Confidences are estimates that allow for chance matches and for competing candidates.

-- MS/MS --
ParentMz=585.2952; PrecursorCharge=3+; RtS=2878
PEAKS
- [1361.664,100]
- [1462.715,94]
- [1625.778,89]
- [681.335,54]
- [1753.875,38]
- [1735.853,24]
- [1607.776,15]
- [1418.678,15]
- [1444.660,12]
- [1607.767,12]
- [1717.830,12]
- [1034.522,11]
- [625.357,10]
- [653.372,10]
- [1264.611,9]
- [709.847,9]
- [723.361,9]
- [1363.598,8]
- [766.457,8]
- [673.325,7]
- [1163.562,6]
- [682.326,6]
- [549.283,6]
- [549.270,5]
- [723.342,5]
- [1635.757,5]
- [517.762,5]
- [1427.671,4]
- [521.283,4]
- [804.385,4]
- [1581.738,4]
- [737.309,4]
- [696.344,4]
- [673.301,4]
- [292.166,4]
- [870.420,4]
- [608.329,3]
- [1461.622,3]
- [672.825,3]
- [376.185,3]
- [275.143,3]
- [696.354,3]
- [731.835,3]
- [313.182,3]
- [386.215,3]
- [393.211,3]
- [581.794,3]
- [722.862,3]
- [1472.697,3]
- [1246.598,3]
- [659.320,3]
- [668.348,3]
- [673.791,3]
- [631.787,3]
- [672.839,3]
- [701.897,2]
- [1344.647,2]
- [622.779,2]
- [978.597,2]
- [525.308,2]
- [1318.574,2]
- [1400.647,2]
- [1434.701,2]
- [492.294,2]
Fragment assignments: y4 625.357; y4++ 313.182; y7 +FFD 1034.522; y7++ 517.762; y8 +E 1163.562; y9 +T 1264.611; y10 +P 1361.664; y10++ 681.335; y11 +T 1462.715; y12 +Y 1625.778; b2 +KY 292.166; b3 +T 393.211; y4-NH3 608.329; y5-NH3 723.361; y6-NH3 870.420; y9-H2O 1246.598; y10-NH3 1344.647; y10-NH3++ 672.825; y11-NH3++ 723.342; y12-H2O 1607.767; y12-H2O++ 804.385; b3-NH3 376.185; precursor 1753.875; int. PTEFFD 737.309
Sequence: KYTPTEFFDFFRR
Posterior probability: 0.99
Lower-ranked matches: none found
PTMs: none | Precursor error: +0.8 ppm | Bond coverage: 7 of 12 | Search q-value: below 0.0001 | Observed mass: 1752.864 Da | Order not fixed by the main ion series: F7-D9, F10-R13

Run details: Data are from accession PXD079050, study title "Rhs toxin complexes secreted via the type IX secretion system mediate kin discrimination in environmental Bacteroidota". The sample was prepared from Chryseobacterium nematophagum. Sample details: material: culture supernatant (secreted proteins); genotype: wild type; time: overnight culture; extract: TCA precipitation. Digestion: trypsin. Recorded on timsTOF HT.